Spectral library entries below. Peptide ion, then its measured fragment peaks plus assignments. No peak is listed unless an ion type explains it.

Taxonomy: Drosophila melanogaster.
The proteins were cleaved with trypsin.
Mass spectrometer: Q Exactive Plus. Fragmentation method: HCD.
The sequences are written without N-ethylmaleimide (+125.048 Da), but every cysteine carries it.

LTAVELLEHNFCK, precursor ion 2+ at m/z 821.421
120.081 999 Imm-F
129.103 382 y1-18
147.113 180 y1
187.144 198 a2
197.129 247 b2-18
215.139 189 b2
268.166 362 b3-18
286.176 172 b3
375.170 126 y2
636.284 108 y4
714.351 214 y11^2
764.874 155 y12^2
773.341 140 y5
902.381 224 y6
1015.466 293 y7
1128.551 224 y8
1257.595 296 y9
Conf.: 0.99

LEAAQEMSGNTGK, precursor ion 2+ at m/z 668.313
101.071 154 Imm-Q
102.056 58 Imm-E
129.102 131 y1-18
130.086 52 y1-17
143.082 131 int(AA)
147.113 103 y1
200.103 92 int(AQ)
201.087 66 int(EA)
204.134 60 y2
215.139 802 a2
243.134 999 b2
271.140 76 int(AAQ)
305.182 121 y3
314.171 578 b3
329.145 70 int(AQE)
357.213 68 a4
385.208 183 b4
400.184 51 int(EAAQ)
419.226 74 y4
467.209 131 y9-18^2
476.246 167 y5
513.268 55 b5
563.278 391 y6
642.309 60 b6
694.319 363 y7
805.348 66 y8-18
823.362 841 y8
934.394 224 y9-17
951.419 442 y9
1005.434 49 y10-17
1022.456 445 y10
1076.469 80 y11-17
1093.495 753 y11
Conf.: 0.99

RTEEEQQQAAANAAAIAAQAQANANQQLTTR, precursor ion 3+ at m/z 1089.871
257.125 106 int(QQ)
271.141 124 int(QAA)
276.167 257 y2
328.162 216 int(QQA)
377.215 667 y3
399.199 140 int(QQAA)
490.299 394 y4
618.360 246 y5
678.812 132 b12^2
705.819 113 b13-17^2
714.329 927 b13^2
741.334 210 b14-17^2
746.416 240 y6
749.849 635 b14^2
773.342 103 b6
776.362 169 b15-18^2
776.855 191 b15-17^2
785.366 891 b15^2
833.396 108 b16-17^2
841.909 411 b16^2
843.428 115 y7-17
860.461 449 y7
868.916 118 b17-17^2
877.427 340 b17^2
901.403 147 b7
912.945 106 b18^2
913.451 162 b18^2 13C
931.498 383 y8
976.976 99 b19^2
1012.497 320 b20^2
1029.451 176 b8
1045.539 939 y9
1099.554 114 y10-17
1100.490 227 b9
1112.044 105 b22^2
1112.545 171 b22^2 13C
1116.576 837 y10
1171.531 361 b10
1227.609 219 y11-17
1242.569 201 b11
1244.636 887 y11
1298.651 118 y12-17
1315.673 999 y12
1356.623 153 b12
1426.705 230 y13-17
1427.657 217 b13
1443.732 410 y13
1497.751 157 y14-17
1498.692 281 b14
1514.770 437 y14
1568.785 124 y15-17
1569.729 536 b15
1585.805 545 y15
1682.813 481 b16
1698.892 127 y16
1753.854 211 b17
1769.939 108 y17
1824.888 224 b18
2023.991 102 b20
Conf.: 0.99